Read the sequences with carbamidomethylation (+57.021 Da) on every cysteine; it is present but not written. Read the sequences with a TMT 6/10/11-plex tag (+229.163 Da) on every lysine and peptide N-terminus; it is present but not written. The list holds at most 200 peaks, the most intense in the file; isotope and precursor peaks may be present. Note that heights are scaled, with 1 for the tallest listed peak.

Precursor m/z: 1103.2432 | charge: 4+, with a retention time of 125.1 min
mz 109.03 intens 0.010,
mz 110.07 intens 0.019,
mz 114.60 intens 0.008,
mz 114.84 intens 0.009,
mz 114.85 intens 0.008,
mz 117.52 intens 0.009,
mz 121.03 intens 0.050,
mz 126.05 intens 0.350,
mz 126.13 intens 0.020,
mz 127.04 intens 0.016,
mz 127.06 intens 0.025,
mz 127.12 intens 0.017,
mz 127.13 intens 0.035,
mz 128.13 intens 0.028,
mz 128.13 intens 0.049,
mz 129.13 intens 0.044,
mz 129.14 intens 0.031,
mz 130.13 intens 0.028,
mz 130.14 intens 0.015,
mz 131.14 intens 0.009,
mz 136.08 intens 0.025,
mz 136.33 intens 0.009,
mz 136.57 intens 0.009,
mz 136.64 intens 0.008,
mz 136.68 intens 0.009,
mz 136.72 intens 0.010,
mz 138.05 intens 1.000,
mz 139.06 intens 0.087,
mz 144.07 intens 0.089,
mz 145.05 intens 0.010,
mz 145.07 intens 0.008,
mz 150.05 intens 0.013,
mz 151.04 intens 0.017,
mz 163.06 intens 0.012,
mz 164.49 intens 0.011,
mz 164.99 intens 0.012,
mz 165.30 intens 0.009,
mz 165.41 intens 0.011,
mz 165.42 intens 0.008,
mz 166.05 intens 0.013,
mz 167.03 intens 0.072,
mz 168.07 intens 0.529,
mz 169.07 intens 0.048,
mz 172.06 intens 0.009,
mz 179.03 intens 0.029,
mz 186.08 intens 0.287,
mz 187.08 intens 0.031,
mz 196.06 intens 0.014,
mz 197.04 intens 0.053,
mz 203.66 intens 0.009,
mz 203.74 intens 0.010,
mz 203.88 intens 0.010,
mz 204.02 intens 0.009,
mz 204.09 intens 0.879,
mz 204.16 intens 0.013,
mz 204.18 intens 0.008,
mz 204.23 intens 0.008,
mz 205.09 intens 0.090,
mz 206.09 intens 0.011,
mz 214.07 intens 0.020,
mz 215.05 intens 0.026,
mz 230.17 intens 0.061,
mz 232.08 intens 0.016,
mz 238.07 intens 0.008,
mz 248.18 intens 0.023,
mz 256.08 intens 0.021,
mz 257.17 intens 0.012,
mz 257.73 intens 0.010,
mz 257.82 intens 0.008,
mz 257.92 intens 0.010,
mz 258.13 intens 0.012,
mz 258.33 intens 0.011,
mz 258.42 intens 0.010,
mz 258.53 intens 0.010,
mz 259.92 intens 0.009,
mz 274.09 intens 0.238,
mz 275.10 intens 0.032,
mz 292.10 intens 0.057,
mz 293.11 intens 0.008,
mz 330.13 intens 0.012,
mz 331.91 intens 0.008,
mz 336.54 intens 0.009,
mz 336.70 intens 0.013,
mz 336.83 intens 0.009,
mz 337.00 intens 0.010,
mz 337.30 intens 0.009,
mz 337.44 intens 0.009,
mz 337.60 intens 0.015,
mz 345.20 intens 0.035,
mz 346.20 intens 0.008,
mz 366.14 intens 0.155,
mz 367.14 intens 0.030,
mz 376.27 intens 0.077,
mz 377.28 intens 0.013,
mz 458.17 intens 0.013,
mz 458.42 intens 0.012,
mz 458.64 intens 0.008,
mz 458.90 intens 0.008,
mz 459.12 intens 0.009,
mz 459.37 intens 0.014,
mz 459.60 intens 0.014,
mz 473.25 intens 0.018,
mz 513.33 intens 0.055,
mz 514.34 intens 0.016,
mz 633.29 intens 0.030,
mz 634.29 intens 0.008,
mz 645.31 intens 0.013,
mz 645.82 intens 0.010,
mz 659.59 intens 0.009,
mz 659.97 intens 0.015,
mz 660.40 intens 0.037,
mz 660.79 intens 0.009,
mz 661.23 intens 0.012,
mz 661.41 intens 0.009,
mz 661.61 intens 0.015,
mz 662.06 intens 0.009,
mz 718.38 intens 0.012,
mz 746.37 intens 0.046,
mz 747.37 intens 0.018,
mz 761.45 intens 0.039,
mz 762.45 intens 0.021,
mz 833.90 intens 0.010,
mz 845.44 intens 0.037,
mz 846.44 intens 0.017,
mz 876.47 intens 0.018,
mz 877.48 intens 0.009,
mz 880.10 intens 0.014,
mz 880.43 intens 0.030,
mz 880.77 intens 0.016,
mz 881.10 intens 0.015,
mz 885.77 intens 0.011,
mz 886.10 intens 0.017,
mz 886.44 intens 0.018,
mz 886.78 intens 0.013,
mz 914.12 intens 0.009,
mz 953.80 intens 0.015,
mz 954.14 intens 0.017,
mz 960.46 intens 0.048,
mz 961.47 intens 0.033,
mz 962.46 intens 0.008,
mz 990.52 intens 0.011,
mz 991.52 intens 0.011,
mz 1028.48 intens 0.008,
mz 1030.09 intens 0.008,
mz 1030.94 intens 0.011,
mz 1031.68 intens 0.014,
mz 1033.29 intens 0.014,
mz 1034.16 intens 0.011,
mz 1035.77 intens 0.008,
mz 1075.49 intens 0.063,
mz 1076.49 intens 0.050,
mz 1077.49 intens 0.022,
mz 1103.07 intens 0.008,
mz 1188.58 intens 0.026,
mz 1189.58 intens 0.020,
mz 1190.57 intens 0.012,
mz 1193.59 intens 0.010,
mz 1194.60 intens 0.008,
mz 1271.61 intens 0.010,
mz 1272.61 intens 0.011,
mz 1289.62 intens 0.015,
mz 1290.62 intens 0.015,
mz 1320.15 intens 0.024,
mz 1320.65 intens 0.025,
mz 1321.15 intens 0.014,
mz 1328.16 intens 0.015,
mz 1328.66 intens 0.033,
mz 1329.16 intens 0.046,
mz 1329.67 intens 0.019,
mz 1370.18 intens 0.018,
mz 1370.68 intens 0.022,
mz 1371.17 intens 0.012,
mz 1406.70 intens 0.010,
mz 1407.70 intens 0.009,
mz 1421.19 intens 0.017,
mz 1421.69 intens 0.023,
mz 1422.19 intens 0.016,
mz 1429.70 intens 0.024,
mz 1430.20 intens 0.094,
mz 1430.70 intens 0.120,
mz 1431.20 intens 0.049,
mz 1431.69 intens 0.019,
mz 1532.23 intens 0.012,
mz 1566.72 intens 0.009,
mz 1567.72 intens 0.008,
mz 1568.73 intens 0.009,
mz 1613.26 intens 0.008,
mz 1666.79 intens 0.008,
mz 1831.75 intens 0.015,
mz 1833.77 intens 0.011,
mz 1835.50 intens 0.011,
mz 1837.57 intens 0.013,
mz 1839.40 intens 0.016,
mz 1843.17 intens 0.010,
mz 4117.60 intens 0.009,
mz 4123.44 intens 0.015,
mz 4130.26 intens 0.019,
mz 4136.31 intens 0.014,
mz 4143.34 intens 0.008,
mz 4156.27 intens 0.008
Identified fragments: 376.27 -> y1 | 513.33 -> y2 | 257.17 -> y2²⁺ | 660.40 -> y3 | 761.45 -> y4 | 876.47 -> y5 | 990.52 -> y6 | 345.20 -> b1 | 473.25 -> b2 | 633.29 -> b3 | 746.37 -> b4 | 845.44 -> b5 | 960.46 -> b6 | 1075.49 -> b7 | 1188.58 -> b8 | 1289.62 -> b9 | 1271.61 -> b9-H2O | 138.05 -> HexNAc fragment | 144.07 -> HexNAc fragment | 168.07 -> HexNAc-2H2O | 186.08 -> HexNAc-H2O | 204.09 -> HexNAc | 366.14 -> HexHexNAc | 885.77 -> Y0³⁺ | 1328.16 -> Y0²⁺ | 1429.70 -> Y1²⁺ | 330.13 -> int. VDD | 110.07 -> immonium H | 136.08 -> immonium Y | 230.17 -> tag ion | 126.13 -> reporter ion | 127.12 -> reporter ion | 127.13 -> reporter ion | 128.13 -> reporter ion | 128.13 -> reporter ion | 129.13 -> reporter ion | 129.14 -> reporter ion | 130.13 -> reporter ion | 130.14 -> reporter ion | 131.14 -> reporter ion | 139.06 -> HexNAc fragment M+1 | 145.07 -> HexNAc fragment M+1 | 169.07 -> HexNAc-2H2O M+1 | 187.08 -> HexNAc-H2O M+1 | 346.20 -> b1 M+1 | 367.14 -> HexHexNAc M+1 | 377.28 -> y1 M+1 | 514.34 -> y2 M+1 | 634.29 -> b3 M+1 | 747.37 -> b4 M+1 | 762.45 -> y4 M+1 | 846.44 -> b5 M+1 | 877.48 -> y5 M+1 | 886.10 -> Y0³⁺ M+1 | 886.44 -> Y0³⁺ M+2 | 886.78 -> Y0³⁺ M+3 | 961.47 -> b6 M+1 | 962.46 -> b6 M+2 | 991.52 -> y6 M+1 | 1076.49 -> b7 M+1 | 1077.49 -> b7 M+2 | 1189.58 -> b8 M+1 | 1190.57 -> b8 M+2 | 1272.61 -> b9-H2O M+1 | 1290.62 -> b9 M+1 | 1328.66 -> Y0²⁺ M+1 | 1329.16 -> Y0²⁺ M+2 | 1329.67 -> Y0²⁺ M+3
Putative peptide: DQCIVDDITYNVNDTFHK with an N-glycan of about 1753 Da, composition not settled, taking the precursor as the M+2 isotope peak
Confidence: 90%

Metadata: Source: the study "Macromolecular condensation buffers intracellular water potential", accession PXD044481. Sampled organism(s): Mus musculus. Recorded for this sample: material: primary lung fibroblasts; tmt channels: control, hypoosmotic, hyperosmotic, low temperature, high temperature (duplicates) mixed in one run. Protease used: trypsin. Fragment spectra were generated by HCD and measured on Q Exactive.